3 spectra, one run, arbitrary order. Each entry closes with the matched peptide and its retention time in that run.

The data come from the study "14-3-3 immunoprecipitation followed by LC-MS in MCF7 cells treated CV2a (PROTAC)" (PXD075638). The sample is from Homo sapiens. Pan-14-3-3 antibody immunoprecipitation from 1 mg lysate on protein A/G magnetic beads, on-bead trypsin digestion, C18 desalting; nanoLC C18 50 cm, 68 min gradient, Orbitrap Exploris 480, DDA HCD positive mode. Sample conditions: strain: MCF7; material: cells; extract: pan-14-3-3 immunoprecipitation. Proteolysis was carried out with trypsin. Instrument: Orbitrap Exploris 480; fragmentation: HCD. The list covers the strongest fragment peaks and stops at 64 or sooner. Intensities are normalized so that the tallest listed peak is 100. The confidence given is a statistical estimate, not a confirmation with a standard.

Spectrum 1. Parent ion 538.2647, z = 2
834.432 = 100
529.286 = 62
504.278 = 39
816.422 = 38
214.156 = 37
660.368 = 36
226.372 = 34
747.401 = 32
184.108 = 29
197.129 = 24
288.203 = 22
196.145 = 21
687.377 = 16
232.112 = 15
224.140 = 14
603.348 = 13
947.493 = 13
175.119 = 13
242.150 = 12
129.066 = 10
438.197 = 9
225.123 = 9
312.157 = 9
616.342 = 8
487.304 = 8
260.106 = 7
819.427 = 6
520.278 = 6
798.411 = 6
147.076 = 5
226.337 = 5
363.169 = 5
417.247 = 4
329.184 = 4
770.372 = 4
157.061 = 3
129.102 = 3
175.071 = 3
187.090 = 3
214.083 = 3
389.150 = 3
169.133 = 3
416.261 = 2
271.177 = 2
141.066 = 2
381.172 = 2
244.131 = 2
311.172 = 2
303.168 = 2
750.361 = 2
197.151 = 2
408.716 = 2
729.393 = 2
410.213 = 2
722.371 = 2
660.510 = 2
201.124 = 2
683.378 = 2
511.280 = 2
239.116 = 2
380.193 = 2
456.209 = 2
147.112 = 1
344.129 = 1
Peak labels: 175.119 is y1+ +R; 288.203 is y2+ +L; 416.261 is y4+ +AG; 487.304 is y5+ +A; 616.342 is y6+ +E; 687.377 is y7+ +A; 816.422 is y8+ +E; 408.716 is y8++; 129.066 is b1+ +[Carbamidomethyl]-A; 260.106 is b2+ +M; 389.150 is b3+ +E; 271.177 is y2-NH3+; 798.411 is y8-H2O+; 232.112 is a2+; 242.150 is int. AGL
Rank 1: [Carbamidomethyl]-AMEAEAAGLR 0.85
RT: 24.7 min

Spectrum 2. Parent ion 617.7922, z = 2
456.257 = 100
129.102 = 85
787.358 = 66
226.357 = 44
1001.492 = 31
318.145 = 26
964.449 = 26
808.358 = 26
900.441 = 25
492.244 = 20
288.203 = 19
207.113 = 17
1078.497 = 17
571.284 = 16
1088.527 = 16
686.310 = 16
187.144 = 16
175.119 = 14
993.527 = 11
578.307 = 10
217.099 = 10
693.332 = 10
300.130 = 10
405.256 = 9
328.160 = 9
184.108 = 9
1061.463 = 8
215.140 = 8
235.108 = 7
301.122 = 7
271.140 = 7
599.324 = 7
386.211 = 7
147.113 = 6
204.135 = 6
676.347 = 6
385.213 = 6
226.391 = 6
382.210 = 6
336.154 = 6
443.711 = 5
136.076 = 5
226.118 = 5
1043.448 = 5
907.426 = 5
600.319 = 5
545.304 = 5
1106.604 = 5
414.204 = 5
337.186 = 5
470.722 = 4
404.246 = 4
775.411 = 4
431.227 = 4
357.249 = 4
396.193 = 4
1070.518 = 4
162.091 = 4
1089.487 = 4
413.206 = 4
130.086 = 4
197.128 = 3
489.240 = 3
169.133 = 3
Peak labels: 175.119 is y1+ +R; 578.307 is y5+; 693.332 is y6+ +D; 808.358 is y7+ +D; 907.426 is y8+ +V; 964.449 is y9+ +G; 1078.497 is y10+ +N; 271.140 is b2+ +[Carbamidomethyl]-VN; 328.160 is b3+ +G; 1061.463 is y10-NH3+; 1043.448 is b10-NH3+; 129.102 is a1+
Rank 1: [Carbamidomethyl]-VNGVDDAANFR 0.85
RT: 31.6 min

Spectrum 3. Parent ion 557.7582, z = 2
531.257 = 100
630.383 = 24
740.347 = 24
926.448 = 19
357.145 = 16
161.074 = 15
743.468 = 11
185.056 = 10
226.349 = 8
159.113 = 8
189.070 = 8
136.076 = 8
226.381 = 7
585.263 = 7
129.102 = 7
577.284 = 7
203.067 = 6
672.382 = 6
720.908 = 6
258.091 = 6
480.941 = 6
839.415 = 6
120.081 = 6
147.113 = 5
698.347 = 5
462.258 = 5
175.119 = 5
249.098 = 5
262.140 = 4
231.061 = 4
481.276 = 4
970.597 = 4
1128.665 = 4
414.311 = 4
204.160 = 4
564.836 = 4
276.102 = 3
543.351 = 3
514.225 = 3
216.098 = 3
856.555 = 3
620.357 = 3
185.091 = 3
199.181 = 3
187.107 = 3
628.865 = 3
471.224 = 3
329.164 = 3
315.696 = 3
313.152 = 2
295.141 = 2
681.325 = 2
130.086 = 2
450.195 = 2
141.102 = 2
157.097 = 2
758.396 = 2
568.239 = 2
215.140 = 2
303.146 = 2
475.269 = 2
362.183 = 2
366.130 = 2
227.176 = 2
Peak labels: 147.113 is y1+ +K; 262.140 is y2+ +D; 462.258 is y4+ +SL; 577.284 is y5+ +D; 740.347 is y6+ +Y; 839.415 is y7+ +V; 926.448 is y8+ +S; 189.070 is b2+ +GM; 276.102 is b3+ +S; 129.102 is y1-H2O+; 130.086 is y1-NH3+; 258.091 is b3-H2O+; 161.074 is a2+; 366.130 is int. YDS; 136.076 is imm Y
Rank 1: GMSVYDSLDK 0.99
RT: 38.5 min